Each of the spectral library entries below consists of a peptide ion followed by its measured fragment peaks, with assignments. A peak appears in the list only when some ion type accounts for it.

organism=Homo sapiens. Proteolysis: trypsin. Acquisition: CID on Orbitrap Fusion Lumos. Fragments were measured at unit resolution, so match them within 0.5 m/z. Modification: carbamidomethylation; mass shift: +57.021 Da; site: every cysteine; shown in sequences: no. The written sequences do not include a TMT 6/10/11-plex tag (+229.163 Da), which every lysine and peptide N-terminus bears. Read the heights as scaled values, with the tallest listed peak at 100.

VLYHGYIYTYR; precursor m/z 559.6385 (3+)
#1 371.7 = 54 b4++
#2 400.2 = 100 b5++
#3 442.3 = 13 b2+
#4 481.8 = 90 b6++
#5 536.8 = 26 y8++
#6 538.4 = 67 b7++
#7 553.7 = 35 p-H2O+++
#8 602.3 = 69 y4+
#9 603.3 = 9 y4+ iso1
#10 605.4 = 95 b3+
#11 606.3 = 10 b3+ iso1
#12 661.4 = 11 b9-H2O++
#13 715.4 = 59 y5+
#14 716.4 = 8 y5+ iso1
#15 742.4 = 12 b4+
#16 878.5 = 24 y6+
#17 935.4 = 79 y7+
#18 936.3 = 13 y7+ iso1
Est. probability: 0.99